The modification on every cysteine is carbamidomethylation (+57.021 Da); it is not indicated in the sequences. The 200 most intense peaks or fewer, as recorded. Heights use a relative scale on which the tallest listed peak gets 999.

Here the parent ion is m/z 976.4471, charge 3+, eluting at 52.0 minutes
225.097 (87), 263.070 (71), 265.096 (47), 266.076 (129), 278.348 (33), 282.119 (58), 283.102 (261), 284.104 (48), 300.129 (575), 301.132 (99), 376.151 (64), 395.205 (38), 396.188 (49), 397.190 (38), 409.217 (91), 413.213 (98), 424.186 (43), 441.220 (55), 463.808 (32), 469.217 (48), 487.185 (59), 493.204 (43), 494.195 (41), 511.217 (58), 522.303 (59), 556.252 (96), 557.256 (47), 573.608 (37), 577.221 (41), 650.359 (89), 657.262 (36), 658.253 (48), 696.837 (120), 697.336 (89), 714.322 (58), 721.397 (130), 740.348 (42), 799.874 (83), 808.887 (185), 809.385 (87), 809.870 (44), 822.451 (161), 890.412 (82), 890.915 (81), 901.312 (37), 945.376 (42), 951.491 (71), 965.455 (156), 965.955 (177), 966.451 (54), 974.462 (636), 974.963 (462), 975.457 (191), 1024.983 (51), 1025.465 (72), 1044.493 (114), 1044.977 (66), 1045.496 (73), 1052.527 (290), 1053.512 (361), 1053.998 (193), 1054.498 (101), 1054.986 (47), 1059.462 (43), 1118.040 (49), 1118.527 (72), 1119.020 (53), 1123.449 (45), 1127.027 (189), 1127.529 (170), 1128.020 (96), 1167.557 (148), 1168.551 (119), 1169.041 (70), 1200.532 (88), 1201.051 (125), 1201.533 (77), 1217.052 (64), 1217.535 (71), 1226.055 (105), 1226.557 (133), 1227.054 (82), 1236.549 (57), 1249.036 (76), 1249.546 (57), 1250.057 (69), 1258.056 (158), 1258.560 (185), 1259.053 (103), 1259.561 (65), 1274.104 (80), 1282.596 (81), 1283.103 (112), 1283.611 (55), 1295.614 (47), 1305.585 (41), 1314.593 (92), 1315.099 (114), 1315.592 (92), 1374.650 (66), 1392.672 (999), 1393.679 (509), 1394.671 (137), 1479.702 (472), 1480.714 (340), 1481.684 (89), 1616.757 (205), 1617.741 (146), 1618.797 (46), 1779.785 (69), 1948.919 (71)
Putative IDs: {"NGQLDM[Oxidation]FGTPAYHSPQDTETAQLAYR": 0.99}
Formula: C126H187N35O44S; Precursor error: +0.1 ppm; Bonds covered: 19 of 25; Source protein: Cholesterol oxidase (ASPBRDRAFT_204420, A0A1L9URA2); Location: 683-708; Species: Aspergillus brasiliensis; Measured neutral mass: 2926.319 Da; Order not shown by the fragments: N1-Q3, F7-G8, P10-A11, A24-R26
Peak annotations: y3 +AYR = 409.217, y4 +L = 522.303, y5 +Q = 650.359, y6 +A = 721.397, y7 +T = 822.451, y8 +E = 951.491, y9 +T = 1052.527, y10 +D = 1167.557, y11 +Q = 1295.614, y12 +P = 1392.672, y12++ = 696.837, y13 +S = 1479.702, y13++ = 740.348, y14 +H = 1616.757, y14++ = 808.887, y15++ +Y = 890.412, y17++ +PA = 974.462, y18++ +T = 1024.983, y20++ +FG = 1127.027, y21++ +M[Oxidation] = 1200.532, y22++ +D = 1258.056, y23++ +L = 1314.593, b3 +NGQ = 300.129, b4 +L = 413.213, y12-H2O = 1374.650, y14-H2O++ = 799.874, y17-H2O++ = 965.455, y19-H2O++ = 1044.493, y19-NH3++ = 1044.977, y20-NH3++ = 1118.527, y21-CH4SO++ = 1168.551, y22-CH4SO++ = 1226.055, y22-H2O++ = 1249.036, y23-CH4SO++ = 1282.596, y23-H2O++ = 1305.585, b3-H2O = 282.119, b3-NH3 = 283.102, b4-H2O = 395.205, b4-NH3 = 396.188, b5-NH3 = 511.217, b6-H2O = 657.262, b6-NH3 = 658.253, b10-H2O = 1059.462, int(HS) = 225.097, int(DM[Oxidation]) = 263.070, int(LDM[Oxidation]) = 376.151, int(PAYH) = 469.217, int(PAYHS) = 556.252, b3-NH3 M+1 = 284.104, b3 M+1 = 301.132, int(PAYHS) M+1 = 557.256, y12++ M+1 = 697.336, y14++ M+1 = 809.385, y15++ M+1 = 890.915, y17-H2O++ M+1 = 965.955, y17-H2O++ M+2 = 966.451, y17++ M+1 = 974.963, y17++ M+2 = 975.457, y20-NH3++ M+1 = 1119.020, y20++ M+1 = 1127.529, y20++ M+2 = 1128.020, y22-CH4SO++ M+1 = 1226.557, y22-CH4SO++ M+2 = 1227.054, y22-H2O++ M+1 = 1249.546, y22-H2O++ M+2 = 1250.057, y22++ M+1 = 1258.560, y22++ M+2 = 1259.053, y22++ M+3 = 1259.561, y23-CH4SO++ M+1 = 1283.103, y23-CH4SO++ M+2 = 1283.611, y23++ M+1 = 1315.099, y23++ M+2 = 1315.592, y12 M+1 = 1393.679, y12 M+2 = 1394.671, y13 M+1 = 1480.714

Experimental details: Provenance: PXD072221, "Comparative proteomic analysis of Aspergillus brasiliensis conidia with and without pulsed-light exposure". This sample is of Aspergillus brasiliensis CBS 101740 origin. Sample details: strain: CBS 101740; material: conidia; treatment: untreated control; dose: 0 J/cm2. The proteins underwent trypsin digestion. Recorded on Q Exactive HF.